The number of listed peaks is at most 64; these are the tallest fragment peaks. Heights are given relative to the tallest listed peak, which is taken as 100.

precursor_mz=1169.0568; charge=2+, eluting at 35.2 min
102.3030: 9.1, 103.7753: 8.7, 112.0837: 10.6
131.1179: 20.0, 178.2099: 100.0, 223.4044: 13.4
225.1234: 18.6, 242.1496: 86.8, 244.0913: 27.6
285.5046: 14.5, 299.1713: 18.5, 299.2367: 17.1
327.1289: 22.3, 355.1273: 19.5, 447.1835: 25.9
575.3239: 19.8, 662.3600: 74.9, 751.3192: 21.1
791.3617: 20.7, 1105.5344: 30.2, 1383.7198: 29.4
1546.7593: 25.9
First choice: LQPVHSPSSSLSYYSSGLQDGAG
Probability correct: 90%
Lower-ranked matches: -
Modifications: none
Monoisotopic mass: 2336.0921 Da
Explained intensity: 58%
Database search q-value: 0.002
Termini: one end was not made by the enzyme
Marked peaks: 447.1835 y(5)+; 791.3617 y(9)+; 242.1496 b(2)+; 575.3239 b(5)+; 662.3600 b(6)+; 1383.7198 b(13)+; 1546.7593 b(14)+; 225.1234 b(2)-NH3+; 244.0913 internal QD; 299.1713 internal GLQ; 327.1289 internal YY

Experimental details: Experimental condition: run type: standard; material: synthetic tryptic peptide pool. Precursors were fragmented using HCD; instrument: Orbitrap Fusion ETD. The peptides are synthetic standards.